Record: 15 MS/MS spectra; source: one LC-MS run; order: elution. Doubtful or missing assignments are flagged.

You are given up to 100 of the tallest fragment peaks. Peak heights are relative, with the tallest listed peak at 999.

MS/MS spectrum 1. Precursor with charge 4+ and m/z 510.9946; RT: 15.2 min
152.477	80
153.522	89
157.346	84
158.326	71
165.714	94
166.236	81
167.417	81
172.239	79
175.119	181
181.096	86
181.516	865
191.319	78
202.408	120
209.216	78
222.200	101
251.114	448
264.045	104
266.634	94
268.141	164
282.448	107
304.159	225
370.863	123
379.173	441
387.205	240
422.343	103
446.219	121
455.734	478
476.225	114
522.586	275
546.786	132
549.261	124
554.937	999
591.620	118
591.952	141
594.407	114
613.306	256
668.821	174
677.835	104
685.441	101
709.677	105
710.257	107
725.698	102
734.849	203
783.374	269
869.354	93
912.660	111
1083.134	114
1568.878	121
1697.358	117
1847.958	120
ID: [+42.0106]-AHQPPDQDSLHGENAARR (prob. 99%)
Backbone bonds with an ion: 9 of 17
Peak assignments: 175.119 (y1+) | 387.205 (y7++) | 455.734 (y8++) | 304.159 (y8+++) | 370.863 (y10+++) | 613.306 (y11++) | 734.849 (y13++) | 783.374 (y14++) | 522.586 (y14+++) | 554.937 (y15+++) | 251.114 (b2+) | 379.173 (b3+) | 476.225 (b4+) | 546.786 (y10-H2O++) | 668.821 (y12-NH3++)

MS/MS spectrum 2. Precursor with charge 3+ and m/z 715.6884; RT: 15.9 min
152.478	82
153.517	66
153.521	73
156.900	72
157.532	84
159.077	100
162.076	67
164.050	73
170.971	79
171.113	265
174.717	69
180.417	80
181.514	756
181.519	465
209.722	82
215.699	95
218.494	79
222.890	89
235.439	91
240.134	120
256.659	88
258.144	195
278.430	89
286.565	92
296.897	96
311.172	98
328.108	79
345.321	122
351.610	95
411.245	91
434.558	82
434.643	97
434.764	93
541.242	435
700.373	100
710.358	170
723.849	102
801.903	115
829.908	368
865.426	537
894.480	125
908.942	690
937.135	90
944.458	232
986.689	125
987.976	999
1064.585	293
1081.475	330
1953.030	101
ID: AVSASAGRPPVAPSSSNSSSSGGK (prob. 90%)
Backbone bonds with an ion: 8 of 23
Peak assignments: 1081.475 (y12+) | 541.242 (y12++) | 829.908 (y18++) | 865.426 (y19++) | 908.942 (y20++) | 944.458 (y21++) | 987.976 (y22++) | 171.113 (b2+) | 258.144 (b3+) | 700.373 (b8+) | 894.480 (b10+) | 1064.585 (b12+) | 240.134 (b3-H2O+) | 311.172 (b4-H2O+) | 159.077 (internal SA)

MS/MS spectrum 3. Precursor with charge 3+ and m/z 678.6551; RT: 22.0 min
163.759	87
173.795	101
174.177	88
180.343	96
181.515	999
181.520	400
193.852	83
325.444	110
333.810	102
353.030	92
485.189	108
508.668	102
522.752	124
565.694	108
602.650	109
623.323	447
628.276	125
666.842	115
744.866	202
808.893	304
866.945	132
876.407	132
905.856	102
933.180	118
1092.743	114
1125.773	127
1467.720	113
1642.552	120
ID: GGTAMQQDPSLARPM[+15.9949]TSNR (prob. 60%)
Peak assignments: 623.323 (y11++) | 744.866 (y13++) | 808.893 (y14++)

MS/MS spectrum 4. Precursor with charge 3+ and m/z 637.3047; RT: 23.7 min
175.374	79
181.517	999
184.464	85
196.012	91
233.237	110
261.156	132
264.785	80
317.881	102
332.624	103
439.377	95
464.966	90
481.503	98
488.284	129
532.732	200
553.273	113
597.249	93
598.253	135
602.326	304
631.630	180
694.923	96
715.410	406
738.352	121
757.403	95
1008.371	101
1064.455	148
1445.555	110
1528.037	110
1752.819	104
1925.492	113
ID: M[+15.9949]STKEVDEQMLNVQNK (prob. 90%)
Backbone bonds with an ion: 5 of 15
Peak assignments: 261.156 (y2+) | 488.284 (y4+) | 602.326 (y5+) | 715.410 (y6+) | 1064.455 (b9+) | 532.732 (b9++) | 598.253 (b10++) | 631.630 (precursor-NH3+++)

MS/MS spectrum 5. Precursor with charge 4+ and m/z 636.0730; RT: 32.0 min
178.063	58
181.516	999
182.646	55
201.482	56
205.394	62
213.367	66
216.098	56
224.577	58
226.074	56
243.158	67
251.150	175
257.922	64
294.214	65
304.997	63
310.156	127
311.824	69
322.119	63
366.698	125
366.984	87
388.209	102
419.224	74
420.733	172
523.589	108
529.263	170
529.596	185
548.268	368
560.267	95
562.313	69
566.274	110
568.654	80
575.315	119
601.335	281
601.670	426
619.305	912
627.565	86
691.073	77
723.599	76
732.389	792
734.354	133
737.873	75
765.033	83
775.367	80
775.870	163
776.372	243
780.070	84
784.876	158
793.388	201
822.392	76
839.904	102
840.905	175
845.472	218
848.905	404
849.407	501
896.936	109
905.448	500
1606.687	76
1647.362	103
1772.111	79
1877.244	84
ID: LHHDLEEQIHTNTQLLAENSAK (prob. 90%)
Backbone bonds with an ion: 9 of 21
Peak assignments: 419.224 (y4+) | 548.268 (y5+) | 619.305 (y6+) | 310.156 (y6++) | 732.389 (y7+) | 366.698 (y7++) | 845.472 (y8+) | 251.150 (b2+) | 388.209 (b3+) | 734.354 (b12++) | 784.876 (b13++) | 523.589 (b13+++) | 848.905 (b14++) | 566.274 (b14+++) | 905.448 (b15++) | 775.870 (b13-H2O++) | 839.904 (b14-H2O++) | 896.936 (b15-NH3++) | 216.098 (internal TN) | 776.372 (b13-H2O++ iso1) | 849.407 (b14++ iso1)

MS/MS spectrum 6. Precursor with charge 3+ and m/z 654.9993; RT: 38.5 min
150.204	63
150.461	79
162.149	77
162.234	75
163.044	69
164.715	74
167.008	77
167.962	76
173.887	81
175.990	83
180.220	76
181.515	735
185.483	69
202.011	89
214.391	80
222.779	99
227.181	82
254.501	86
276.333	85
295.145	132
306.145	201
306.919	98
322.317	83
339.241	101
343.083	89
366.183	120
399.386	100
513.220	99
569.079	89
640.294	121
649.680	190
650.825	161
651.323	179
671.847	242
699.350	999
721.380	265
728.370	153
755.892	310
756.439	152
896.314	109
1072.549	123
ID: SAFFLPPPTEQNEETKK (prob. 90%)
Backbone bonds with an ion: 4 of 16
Peak assignments: 650.825 (y11++) | 699.350 (y12++) | 755.892 (y13++) | 306.145 (b3+) | 366.183 (y6-NH3++) | 651.323 (y11++ iso1)

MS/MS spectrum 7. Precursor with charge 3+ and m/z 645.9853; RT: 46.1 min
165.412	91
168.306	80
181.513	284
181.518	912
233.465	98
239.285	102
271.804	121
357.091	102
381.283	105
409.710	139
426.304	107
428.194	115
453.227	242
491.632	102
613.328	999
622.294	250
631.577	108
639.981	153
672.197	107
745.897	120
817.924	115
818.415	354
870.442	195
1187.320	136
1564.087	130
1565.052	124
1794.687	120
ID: TNLHM[+15.9949]VFTASPVGENFR (prob. 60%)
Peak assignments: 622.294 (y5+) | 818.415 (y7+) | 409.710 (y7++) | 453.227 (y8++) | 639.981 (precursor-H2O+++)

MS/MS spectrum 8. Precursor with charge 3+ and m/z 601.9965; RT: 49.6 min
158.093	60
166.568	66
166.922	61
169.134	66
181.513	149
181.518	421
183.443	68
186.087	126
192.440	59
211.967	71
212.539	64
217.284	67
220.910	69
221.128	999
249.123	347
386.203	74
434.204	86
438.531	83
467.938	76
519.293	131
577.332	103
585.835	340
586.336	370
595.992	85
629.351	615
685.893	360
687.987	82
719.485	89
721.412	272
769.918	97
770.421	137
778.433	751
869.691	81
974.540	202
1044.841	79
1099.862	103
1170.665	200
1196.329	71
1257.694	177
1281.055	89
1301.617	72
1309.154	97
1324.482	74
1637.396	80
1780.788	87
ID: TFNAISPVGLERFPAGK (prob. 90%)
Backbone bonds with an ion: 7 of 16
Peak assignments: 519.293 (y5+) | 974.540 (y9+) | 1170.665 (y11+) | 585.835 (y11++) | 1257.694 (y12+) | 629.351 (y12++) | 685.893 (y13++) | 721.412 (y14++) | 778.433 (y15++) | 249.123 (b2+) | 434.204 (b4+) | 769.918 (y15-NH3++) | 221.128 (a2+) | 595.992 (precursor-H2O+++) | 158.093 (internal NA-CO) | 186.087 (internal NA) | 386.203 (internal NAIS) | 586.336 (y11++ iso1) | 770.421 (y15-NH3++ iso1)

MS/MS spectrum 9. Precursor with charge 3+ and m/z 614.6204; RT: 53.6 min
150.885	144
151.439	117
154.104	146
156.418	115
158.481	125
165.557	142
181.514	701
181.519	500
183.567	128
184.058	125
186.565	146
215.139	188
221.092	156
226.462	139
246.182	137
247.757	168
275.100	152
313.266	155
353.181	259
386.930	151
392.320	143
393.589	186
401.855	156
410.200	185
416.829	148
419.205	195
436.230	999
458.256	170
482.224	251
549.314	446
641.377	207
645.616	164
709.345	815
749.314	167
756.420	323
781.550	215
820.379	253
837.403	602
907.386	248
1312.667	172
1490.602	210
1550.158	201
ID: ELQEAGYDVQC[+57.0215]IGFGR (prob. 90%)
Backbone bonds with an ion: 4 of 15
Peak assignments: 436.230 (y4+) | 549.314 (y5+) | 709.345 (y6+) | 837.403 (y7+) | 419.205 (y7++) | 820.379 (y7-NH3+) | 353.181 (b3-H2O+) | 482.224 (b4-H2O+) | 215.139 (a2+)

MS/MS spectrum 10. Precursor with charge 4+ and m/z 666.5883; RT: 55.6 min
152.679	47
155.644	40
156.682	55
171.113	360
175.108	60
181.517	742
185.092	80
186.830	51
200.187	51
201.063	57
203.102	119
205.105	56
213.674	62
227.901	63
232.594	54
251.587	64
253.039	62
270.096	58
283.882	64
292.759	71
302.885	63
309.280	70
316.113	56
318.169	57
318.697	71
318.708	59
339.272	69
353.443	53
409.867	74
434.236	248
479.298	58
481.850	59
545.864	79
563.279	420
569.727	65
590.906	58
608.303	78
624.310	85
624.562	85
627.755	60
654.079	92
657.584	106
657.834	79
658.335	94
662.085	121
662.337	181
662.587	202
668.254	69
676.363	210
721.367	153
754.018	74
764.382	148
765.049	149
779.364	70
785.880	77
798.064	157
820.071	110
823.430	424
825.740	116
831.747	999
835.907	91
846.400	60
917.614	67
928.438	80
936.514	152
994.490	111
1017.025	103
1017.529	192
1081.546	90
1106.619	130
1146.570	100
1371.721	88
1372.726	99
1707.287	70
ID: AVTTEEGEQFAKEHGLIFLETSAR (prob. 99%)
Backbone bonds with an ion: 12 of 23
Peak assignments: 434.236 (y4+) | 563.279 (y5+) | 676.363 (y6+) | 823.430 (y7+) | 936.514 (y8+) | 1106.619 (y10+) | 1372.726 (y12+) | 1017.025 (y18++) | 1081.546 (y19++) | 721.367 (y19+++) | 764.382 (y20+++) | 798.064 (y21+++) | 831.747 (y22+++) | 171.113 (b2+) | 779.364 (b14++) | 994.490 (b18++) | 662.085 (precursor-H2O++++) | 662.337 (precursor-NH3++++) | 175.108 (internal TT-CO) | 185.092 (internal TT-H2O) | 203.102 (internal TT) | 316.113 (internal EEG) | 662.587 (precursor-NH3++++ iso1) | 1017.529 (y18++ iso1)

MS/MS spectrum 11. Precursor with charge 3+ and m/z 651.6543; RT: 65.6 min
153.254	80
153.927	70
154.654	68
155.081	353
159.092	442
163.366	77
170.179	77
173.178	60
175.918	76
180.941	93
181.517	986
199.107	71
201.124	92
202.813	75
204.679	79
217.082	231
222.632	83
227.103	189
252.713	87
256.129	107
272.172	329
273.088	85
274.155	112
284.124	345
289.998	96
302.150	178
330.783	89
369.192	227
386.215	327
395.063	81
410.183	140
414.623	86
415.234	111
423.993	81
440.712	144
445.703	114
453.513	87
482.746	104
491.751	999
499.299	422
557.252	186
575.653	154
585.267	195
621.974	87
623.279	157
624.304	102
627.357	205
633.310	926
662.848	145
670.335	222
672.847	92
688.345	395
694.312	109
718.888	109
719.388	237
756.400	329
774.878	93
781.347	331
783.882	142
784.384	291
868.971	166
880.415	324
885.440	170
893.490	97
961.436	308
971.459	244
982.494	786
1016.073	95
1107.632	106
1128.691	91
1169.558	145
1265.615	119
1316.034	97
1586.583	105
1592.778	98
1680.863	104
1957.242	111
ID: ISWPGFPGEPEEQLNPR (prob. 99%)
Backbone bonds with an ion: 10 of 16
Peak assignments: 272.172 (y2+) | 386.215 (y3+) | 499.299 (y4+) | 627.357 (y5+) | 756.400 (y6+) | 885.440 (y7+) | 982.494 (y8+) | 491.751 (y8++) | 1265.615 (y11+) | 633.310 (y11++) | 783.882 (y14++) | 201.124 (b2+) | 688.345 (b6+) | 971.459 (b9+) | 482.746 (y8-H2O++) | 624.304 (y11-H2O++) | 774.878 (y14-H2O++) | 369.192 (b3-H2O+) | 670.335 (b6-H2O+) | 155.081 (internal PG) | 199.107 (internal EP-CO) | 227.103 (internal EP) | 284.124 (internal PGE) | 302.150 (internal PGF) | 585.267 (internal PGFPGE) | 159.092 (imm. W)

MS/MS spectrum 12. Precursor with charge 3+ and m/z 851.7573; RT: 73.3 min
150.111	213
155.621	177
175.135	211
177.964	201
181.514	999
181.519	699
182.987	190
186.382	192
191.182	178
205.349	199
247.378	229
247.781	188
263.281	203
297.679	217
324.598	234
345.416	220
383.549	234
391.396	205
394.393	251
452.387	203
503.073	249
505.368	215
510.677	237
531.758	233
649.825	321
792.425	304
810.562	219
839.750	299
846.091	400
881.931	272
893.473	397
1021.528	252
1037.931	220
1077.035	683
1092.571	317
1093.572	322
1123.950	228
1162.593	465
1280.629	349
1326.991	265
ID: ETGIC[+57.0215]PIREELYAQTFDELIR (prob. 90%)
Backbone bonds with an ion: 6 of 20
Peak assignments: 792.425 (y6+) | 893.473 (y7+) | 1021.528 (y8+) | 1092.571 (y9+) | 1077.035 (y17++) | 649.825 (b11++) | 1280.629 (b11-H2O+) | 846.091 (precursor-NH3+++) | 1093.572 (y9+ iso1)

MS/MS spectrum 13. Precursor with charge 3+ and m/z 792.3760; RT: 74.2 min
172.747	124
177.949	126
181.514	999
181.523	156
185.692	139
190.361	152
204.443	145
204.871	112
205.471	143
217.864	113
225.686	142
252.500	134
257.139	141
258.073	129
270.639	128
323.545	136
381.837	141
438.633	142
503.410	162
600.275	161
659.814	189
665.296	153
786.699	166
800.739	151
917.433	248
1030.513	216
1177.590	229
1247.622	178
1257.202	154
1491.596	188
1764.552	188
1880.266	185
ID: [-17.0265]-QEETKDFISHFLEQQDELR (prob. 60%)
Peak assignments: 917.433 (y7+) | 1030.513 (y8+) | 1177.590 (y9+) | 786.699 (precursor-NH3+++)

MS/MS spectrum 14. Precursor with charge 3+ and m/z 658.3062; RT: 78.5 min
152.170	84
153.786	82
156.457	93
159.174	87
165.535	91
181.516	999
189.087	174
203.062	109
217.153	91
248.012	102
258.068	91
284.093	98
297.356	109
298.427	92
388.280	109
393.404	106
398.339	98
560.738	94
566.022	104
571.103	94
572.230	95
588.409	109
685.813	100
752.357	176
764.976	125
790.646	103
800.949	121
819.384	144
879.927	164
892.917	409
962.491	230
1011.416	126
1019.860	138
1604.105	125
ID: TSFFEDHFPIFSLDDR (prob. 90%)
Backbone bonds with an ion: 4 of 15
Peak assignments: 752.357 (y6+) | 962.491 (y8+) | 819.384 (y13++) | 892.917 (y14++) | 189.087 (b2+) | 1011.416 (b8+)

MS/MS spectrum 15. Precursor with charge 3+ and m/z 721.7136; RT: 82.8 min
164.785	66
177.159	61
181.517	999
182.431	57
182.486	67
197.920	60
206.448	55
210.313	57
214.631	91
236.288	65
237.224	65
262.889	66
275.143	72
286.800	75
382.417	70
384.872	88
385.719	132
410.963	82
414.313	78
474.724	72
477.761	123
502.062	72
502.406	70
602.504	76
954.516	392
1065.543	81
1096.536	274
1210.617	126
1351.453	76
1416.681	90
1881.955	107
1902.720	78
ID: IPPEYLYYGIPSPWLQAR (prob. 60%)
Peak assignments: 385.719 (y6++) | 954.516 (y8+) | 477.761 (y8++) | 1096.536 (b9+)

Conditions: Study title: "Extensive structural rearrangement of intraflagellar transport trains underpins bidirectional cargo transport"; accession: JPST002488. The specimen is from Chlamydomonas reinhardtii. The study determines the structure of retrograde intraflagellar transport trains in Chlamydomonas cilia using cryo-electron tomography and in situ cross-linking mass spectrometry. Cilia from a temperature-sensitive dynein-2 mutant, shifted to the restrictive temperature to enrich retrograde trains, were cross-linked with DSSO during deciliation. Size-exclusion fractions of the digest were analysed by LC-MS in two independent preparations. Deciliated cilia cross-linked in situ with 1 mM DSSO, acetone precipitated, reduced, alkylated, digested with trypsin/LysC, C18 desalted, fractionated by Superdex 30 size exclusion chromatography; Orbitrap Eclipse LC-MS with FAIMS at several compensation voltages. Recorded for this sample: strain: CC-4422 (dhc1b-3, mt+); genotype: dhc1b-3 temperature-sensitive dynein-2 heavy chain mutant; material: cilia; treatment: 34 °C for 10 hours, in situ DSSO cross-linking; medium: Tris-acetate-phosphate (TAP); extract: DSSO cross-linked peptides, size exclusion chromatography fraction; fraction: SEC C4. Protease: trypsin. Measured on Orbitrap Eclipse.